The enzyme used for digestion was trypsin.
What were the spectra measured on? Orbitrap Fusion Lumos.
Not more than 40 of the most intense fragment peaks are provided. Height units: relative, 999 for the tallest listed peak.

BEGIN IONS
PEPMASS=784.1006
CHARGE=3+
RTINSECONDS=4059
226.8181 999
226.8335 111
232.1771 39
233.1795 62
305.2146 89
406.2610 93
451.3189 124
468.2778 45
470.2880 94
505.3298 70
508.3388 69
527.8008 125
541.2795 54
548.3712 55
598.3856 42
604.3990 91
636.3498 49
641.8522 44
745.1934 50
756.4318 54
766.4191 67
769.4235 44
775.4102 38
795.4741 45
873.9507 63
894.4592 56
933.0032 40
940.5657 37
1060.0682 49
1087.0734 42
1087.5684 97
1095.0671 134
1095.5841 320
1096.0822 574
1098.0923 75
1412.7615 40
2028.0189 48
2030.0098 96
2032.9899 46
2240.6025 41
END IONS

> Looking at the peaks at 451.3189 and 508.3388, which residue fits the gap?
A gap of 57.0199 fits glycine (G), residue mass 57.0215.

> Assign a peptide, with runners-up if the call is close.
[TMTpro]-TVVYTAEIDDRFGAGK[TMTpro]
Est. probability: 0.99
Lower-ranked matches: -

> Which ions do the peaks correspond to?
527.8008 = y7++; 451.3189 = y1; 470.2880 = y6++; 406.2610 = b1; 604.3990 = b3; 305.2146 = tag ion; 505.3298 = b2; 508.3388 = y2; 873.9507 = y13++; 641.8522 = y9++; 775.4102 = b11-H2O++

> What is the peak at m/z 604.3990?
The signal at m/z 604.3990 corresponds to b3, namely the first 3 residues (TVV), charge 1+.

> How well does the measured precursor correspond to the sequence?
That is an error of -1.1 ppm, since the calculated m/z is 784.1015.

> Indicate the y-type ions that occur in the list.
y1, y2, y6, y7, y9 and y13.